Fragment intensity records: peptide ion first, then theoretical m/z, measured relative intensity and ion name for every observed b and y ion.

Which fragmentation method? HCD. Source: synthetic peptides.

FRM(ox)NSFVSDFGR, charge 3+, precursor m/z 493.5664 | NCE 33
175.119 <11%>(y(1)) 232.140 <5%>(y(2)) 283.131 <2%>(b(4)++) 291.138 <2%>(y(5)++) 304.177 <2%>(b(2)) 326.647 <15%>(b(5)++)
379.209 <71%>(y(3)) 400.181 <3%>(b(6)++) 451.212 <2%>(b(3)) 494.236 <22%>(y(4)) 565.255 <9%>(b(4)) 581.268 <100%>(y(5))
652.287 <24%>(b(5)) 680.336 <42%>(y(6)) 799.356 <28%>(b(6)) 827.405 <6%>(y(7)) 898.424 <2%>(b(7))

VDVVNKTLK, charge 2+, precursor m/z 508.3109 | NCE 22
147.113 <15%>(y(1)) 215.103 <29%>(b(2)) 260.197 <4%>(y(2)) 314.171 <23%>(b(3)) 351.729 <2%>(y(6)++) 361.245 <4%>(y(3))
401.263 <100%>(y(7)++) 413.239 <4%>(b(4)) 458.777 <44%>(y(8)++) 489.340 <2%>(y(4)) 527.282 <1%>(b(5)) 603.382 <13%>(y(5))
655.377 <1%>(b(6)) 702.451 <18%>(y(6)) 756.425 <2%>(b(7)) 801.519 <14%>(y(7)) 869.509 <5%>(b(8)) 916.546 <7%>(y(8))

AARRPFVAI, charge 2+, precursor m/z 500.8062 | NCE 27
132.102 <55%>(y(1)) 203.139 <100%>(y(2)) 299.183 <18%>(b(3)) 350.206 <18%>(b(6)++) 399.740 <36%>(b(7)++) 429.769 <9%>(y(7)++)
435.259 <82%>(b(8)++) 455.284 <45%>(b(4)) 465.288 <9%>(y(8)++) 546.329 <27%>(y(5)) 702.430 <18%>(y(6))

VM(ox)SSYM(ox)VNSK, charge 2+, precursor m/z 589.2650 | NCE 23
234.145 <4%>(y(2)) 247.111 <47%>(b(2)) 334.143 <7%>(b(3)) 348.188 <6%>(y(3)) 421.175 <2%>(b(4)) 447.256 <5%>(y(4))
466.213 <1%>(y(8)++) 539.731 <31%>(y(9)++) 584.238 <1%>(b(5)) 594.292 <5%>(y(5)) 731.274 <2%>(b(6)) 757.355 <8%>(y(6))
830.342 <2%>(b(7)) 844.387 <13%>(y(7)) 931.419 <100%>(y(8)) 944.385 <3%>(b(8)) 1078.454 <4%>(y(9))

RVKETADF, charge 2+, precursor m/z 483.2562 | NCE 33
166.086 <100%>(y(1)) 256.177 <10%>(b(2)) 257.161 <5%>(b(4)++) 281.113 <41%>(y(2)) 307.685 <7%>(b(5)++) 343.203 <18%>(b(6)++)
384.272 <17%>(b(3)) 400.717 <75%>(b(7)++) 513.314 <27%>(b(4)) 614.362 <17%>(b(5)) 685.399 <47%>(b(6)) 800.426 <50%>(b(7))

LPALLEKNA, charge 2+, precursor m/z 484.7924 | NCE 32
204.098 <15%>(y(2)) 211.144 <27%>(b(2)) 282.181 <55%>(b(3)) 332.193 <25%>(y(3)) 395.265 <20%>(b(4)) 428.250 <100%>(y(8)++)
461.235 <23%>(y(4)) 574.320 <30%>(y(5)) 687.404 <36%>(y(6)) 758.441 <37%>(y(7)) 765.487 <6%>(b(7)) 855.493 <20%>(y(8))

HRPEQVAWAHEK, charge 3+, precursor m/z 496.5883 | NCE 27
147.113 <21%>(y(1)) 260.635 <5%>(b(4)++) 276.155 <15%>(y(2)) 294.167 <11%>(b(2)) 324.664 <100%>(b(5)++) 335.669 <9%>(y(5)++)
371.188 <15%>(y(6)++) 374.198 <77%>(b(6)++) 409.717 <64%>(b(7)++) 413.214 <16%>(y(3)) 484.251 <28%>(y(4)) 502.757 <16%>(b(8)++)
520.263 <7%>(b(4)) 538.275 <24%>(b(9)++) 597.799 <19%>(y(10)++) 606.805 <25%>(b(10)++) 648.321 <43%>(b(5)) 670.331 <73%>(y(5))
671.326 <54%>(b(11)++) 675.849 <13%>(y(11)++) 741.368 <77%>(y(6)) 747.390 <15%>(b(6)) 818.427 <21%>(b(7)) 840.436 <18%>(y(7))
1004.506 <3%>(b(8)) 1075.543 <14%>(b(9))

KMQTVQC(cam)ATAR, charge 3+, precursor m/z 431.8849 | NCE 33
175.119 <38%>(y(1)) 245.128 <2%>(b(4)++) 246.156 <16%>(y(2)) 260.143 <9%>(b(2)) 289.639 <4%>(y(5)++) 347.204 <63%>(y(3))
353.669 <2%>(y(6)++) 358.692 <2%>(b(6)++) 388.201 <16%>(b(3)) 418.241 <73%>(y(4)) 438.707 <1%>(b(7)++) 489.249 <42%>(b(4))
560.268 <5%>(b(10)++) 578.271 <100%>(y(5)) 588.317 <37%>(b(5)) 706.330 <37%>(y(6)) 716.376 <8%>(b(6))

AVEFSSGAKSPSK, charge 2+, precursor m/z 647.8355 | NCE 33
147.113 <18%>(y(1)) 171.113 <100%>(b(2)) 234.145 <8%>(y(2)) 300.155 <60%>(b(3)) 331.198 <31%>(y(3)) 381.211 <4%>(y(8)++)
418.230 <33%>(y(4)) 424.727 <14%>(y(9)++) 447.224 <4%>(b(4)) 498.261 <26%>(y(10)++) 546.325 <12%>(y(5)) 562.783 <39%>(y(11)++)
612.317 <11%>(y(12)++) 617.362 <7%>(y(6)) 674.383 <30%>(y(7)) 678.309 <2%>(b(7)) 749.346 <3%>(b(8)) 761.415 <49%>(y(8))
848.447 <85%>(y(9)) 964.473 <9%>(b(10)) 995.516 <58%>(y(10)) 1124.558 <53%>(y(11)) 1148.558 <3%>(b(12))

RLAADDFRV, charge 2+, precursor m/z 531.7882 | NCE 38
118.086 <2%>(y(1)) 270.192 <1%>(b(2)) 274.187 <2%>(y(2)) 341.230 <2%>(b(3)) 412.267 <5%>(b(4)) 421.256 <63%>(y(3))
473.249 <4%>(b(8)++) 527.294 <27%>(b(5)) 536.283 <7%>(y(4)) 642.321 <100%>(b(6)) 651.310 <1%>(y(5)) 722.347 <2%>(y(6))
789.389 <7%>(b(7)) 793.384 <7%>(y(7)) 906.468 <6%>(y(8))

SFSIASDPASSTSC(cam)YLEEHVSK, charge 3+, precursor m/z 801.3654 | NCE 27
147.113 <2%>(y(1)) 234.145 <3%>(y(2)) 235.108 <28%>(b(2)) 322.140 <21%>(b(3)) 333.213 <2%>(y(3)) 470.272 <3%>(y(4))
599.315 <7%>(y(5)) 720.327 <2%>(y(12)++) 763.843 <10%>(y(13)++) 799.362 <3%>(y(14)++) 841.441 <4%>(y(7)) 847.888 <100%>(y(15)++)
905.402 <21%>(y(16)++) 948.918 <49%>(y(17)++) 984.436 <87%>(y(18)++) 1004.505 <3%>(y(8)) 1040.978 <15%>(y(19)++) 1084.494 <43%>(y(20)++)
1084.976 <43%>(b(20)++) 1251.567 <7%>(y(10)) 1352.615 <3%>(y(11)) 1439.647 <3%>(y(12)) 1526.679 <7%>(y(13)) 1694.769 <4%>(y(15))

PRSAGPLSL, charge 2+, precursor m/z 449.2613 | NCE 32
132.102 <40%>(y(1)) 219.134 <72%>(y(2)) 235.130 <4%>(b(5)++) 254.161 <5%>(b(2)) 283.656 <56%>(b(6)++) 340.198 <9%>(b(7)++)
341.193 <1%>(b(3)) 383.714 <11%>(b(8)++) 412.230 <5%>(b(4)) 429.271 <1%>(y(4)) 469.252 <100%>(b(5)) 566.305 <8%>(b(6))
679.389 <79%>(b(7)) 766.421 <19%>(b(8)) 800.462 <1%>(y(8))